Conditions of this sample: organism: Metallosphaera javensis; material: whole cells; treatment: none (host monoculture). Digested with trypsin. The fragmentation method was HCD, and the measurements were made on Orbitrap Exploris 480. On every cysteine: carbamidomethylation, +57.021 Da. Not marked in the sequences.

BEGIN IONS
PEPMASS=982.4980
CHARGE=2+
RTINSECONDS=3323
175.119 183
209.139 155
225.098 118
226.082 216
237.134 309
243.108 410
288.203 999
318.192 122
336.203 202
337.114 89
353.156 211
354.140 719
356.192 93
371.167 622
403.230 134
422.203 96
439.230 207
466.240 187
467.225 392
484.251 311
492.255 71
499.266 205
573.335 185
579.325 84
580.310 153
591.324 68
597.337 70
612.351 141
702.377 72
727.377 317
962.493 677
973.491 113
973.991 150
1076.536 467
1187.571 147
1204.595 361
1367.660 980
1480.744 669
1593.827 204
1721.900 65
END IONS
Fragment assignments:
- y1, 175.119
- y2, 288.203
- y3, 403.230
- y5, 573.335
- y6, 702.377
- y8, 962.493
- y9, 1076.536
- y10, 1204.595
- y11, 1367.660
- y12, 1480.744
- y13, 1593.827
- b2, 243.108
- b3, 371.167
- b4, 484.251
- b5, 597.337
- y10-NH3, 1187.571
- b2-H2O, 225.098
- b2-NH3, 226.082
- b3-H2O, 353.156
- b3-NH3, 354.140
- b4-H2O, 466.240
- b4-NH3, 467.225
- b5-H2O, 579.325
- b5-NH3, 580.310
- p-H2O++, 973.491
- p-NH3++, 973.991
- int NQI, 356.192
Possible identities: {"QNQIIYQNPYEAVDIR": 0.99}
Theoretical neutral mass: 1962.9799 Da; Precursor error: +0.8 ppm; Intensity explained: 81%; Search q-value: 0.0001; Measured neutral mass: 1962.981 Da; Order not fixed by the main ion series: Q1-N2, P9-Y10, A12-V13